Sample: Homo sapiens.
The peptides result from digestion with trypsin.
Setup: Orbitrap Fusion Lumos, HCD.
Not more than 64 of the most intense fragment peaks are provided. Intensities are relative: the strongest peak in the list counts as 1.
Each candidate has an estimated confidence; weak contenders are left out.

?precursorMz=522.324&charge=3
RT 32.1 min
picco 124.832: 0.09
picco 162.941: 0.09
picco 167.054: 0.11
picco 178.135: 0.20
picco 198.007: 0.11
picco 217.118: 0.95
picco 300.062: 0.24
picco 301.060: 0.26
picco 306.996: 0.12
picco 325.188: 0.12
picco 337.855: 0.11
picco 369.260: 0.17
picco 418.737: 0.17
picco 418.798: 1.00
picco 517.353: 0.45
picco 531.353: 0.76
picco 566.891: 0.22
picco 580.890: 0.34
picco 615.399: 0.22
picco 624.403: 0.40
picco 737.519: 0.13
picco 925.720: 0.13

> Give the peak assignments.
418.80 -> b2++, 217.12 -> y2, 531.35 -> b4++, 624.40 -> b6++, 580.89 -> b5++, 615.40 -> b6-H2O++, 369.26 -> b1++, 737.52 -> b1, 325.19 -> int VPQ

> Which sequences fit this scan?
[TMTpro]-K[TMTpro]VPQVSTPT
Confidence: 0.99